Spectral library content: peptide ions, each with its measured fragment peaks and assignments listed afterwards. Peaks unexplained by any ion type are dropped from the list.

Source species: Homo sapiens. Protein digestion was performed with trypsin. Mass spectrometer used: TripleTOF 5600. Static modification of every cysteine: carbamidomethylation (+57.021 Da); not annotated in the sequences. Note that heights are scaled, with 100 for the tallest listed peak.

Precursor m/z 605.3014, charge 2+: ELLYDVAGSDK
[86.0985 26] (L/I immonium)
[136.0731 25] (Y immonium)
[215.1352 57] (a2)
[243.1365 31] (b2)
[349.1665 19] (y3)
[392.1789 15] (internal LYD)
[406.1932 24] (y4)
[477.2237 33] (y5)
[576.3005 46] (y6)
[691.3235 77] (y7)
[854.3992 100] (y8)
[967.4747 54] (y9)
P(correct): 99%

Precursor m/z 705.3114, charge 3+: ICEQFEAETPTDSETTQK
[86.0956 38] (L/I immonium)
[274.1237 45] (b2)
[314.1349 38] (internal PTD)
[376.2239 32] (y3)
[477.2781 27] (y4)
[503.7498 65] (y9^2+)
[531.2180 40] (b4)
[606.3070 27] (y5)
[678.2886 45] (b5)
[693.3474 74] (y6)
[808.3745 100] (y7)
[909.4276 77] (y8)
[988.4705 43] (y9-18)
[1006.4664 55] (y9)
[1107.5383 60] (y10)
[1289.5684 34] (y12-18)
P(correct): 99%

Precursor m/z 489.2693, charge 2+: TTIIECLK
[84.0451 33] (E-18 immonium)
[86.0956 66] (L/I immonium)
[130.0860 20] (y1-17)
[175.1052 18] (a2)
[203.1029 23] (b2)
[298.1709 22] (b3-18)
[420.2236 29] (y3)
[549.2743 52] (y4)
[662.3597 79] (y5)
[775.4397 100] (y6)
P(correct): 99%